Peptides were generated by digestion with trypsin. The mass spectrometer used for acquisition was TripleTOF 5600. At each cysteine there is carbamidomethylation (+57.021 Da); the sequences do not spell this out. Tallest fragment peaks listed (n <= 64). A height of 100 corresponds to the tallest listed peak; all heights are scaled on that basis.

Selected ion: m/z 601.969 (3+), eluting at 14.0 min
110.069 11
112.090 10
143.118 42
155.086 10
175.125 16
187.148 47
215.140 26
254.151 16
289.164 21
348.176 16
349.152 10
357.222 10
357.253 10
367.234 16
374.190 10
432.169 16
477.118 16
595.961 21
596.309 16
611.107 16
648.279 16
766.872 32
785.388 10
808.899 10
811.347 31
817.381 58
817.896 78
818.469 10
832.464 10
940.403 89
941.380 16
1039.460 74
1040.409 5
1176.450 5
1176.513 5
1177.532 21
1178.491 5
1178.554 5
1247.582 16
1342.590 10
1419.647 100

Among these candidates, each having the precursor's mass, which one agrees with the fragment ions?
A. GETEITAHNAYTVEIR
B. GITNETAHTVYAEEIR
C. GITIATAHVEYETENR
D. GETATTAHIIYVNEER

The answer is C, GITIATAHVEYETENR.

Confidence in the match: 0.99
Annotation:
110.07	immonium H
143.12	a2
215.14	internal-IT
254.15	b3-H2O
289.16	y2
367.23	b4-H2O
595.96	precursor-H2O(3+)
766.87	y13(2+)
811.35	y6
817.38	y14(2+)
940.40	y7
1039.46	y8
1176.51	y9
1247.58	y10
1419.65	y12